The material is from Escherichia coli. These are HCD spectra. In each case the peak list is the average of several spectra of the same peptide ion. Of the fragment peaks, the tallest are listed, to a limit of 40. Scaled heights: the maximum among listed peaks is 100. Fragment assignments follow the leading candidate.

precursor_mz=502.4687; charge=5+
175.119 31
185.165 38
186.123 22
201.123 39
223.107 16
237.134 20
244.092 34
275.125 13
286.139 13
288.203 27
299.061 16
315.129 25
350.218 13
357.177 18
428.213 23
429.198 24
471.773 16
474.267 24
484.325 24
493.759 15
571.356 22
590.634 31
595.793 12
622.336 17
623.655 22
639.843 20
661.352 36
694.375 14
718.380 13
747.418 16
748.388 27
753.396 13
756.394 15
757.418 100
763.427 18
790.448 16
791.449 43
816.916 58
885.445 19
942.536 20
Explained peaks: 757.418 y7, 942.536 y9 +KG, 471.773 y9++, 748.388 y13++, 816.916 y14++ +H, 885.445 y15++ +H, 590.634 y15+++, 623.655 y16+++ +V, 661.352 y17+++ +I, 694.375 y18+++ +V, 756.394 y20+++ +DA, 357.177 b4, 428.213 b5 +A, 186.123 int. KG, 237.134 int. VH, 244.092 int. GAD, 275.125 int. HH, 286.139 int. DAV, 315.129 int. GADA, 350.218 int. IVH
Interpretation: LGADAVIVHHGYFWKGESPVIRG [0.90]
Modifications: none
Explained intensity: 55%
Organism: Escherichia coli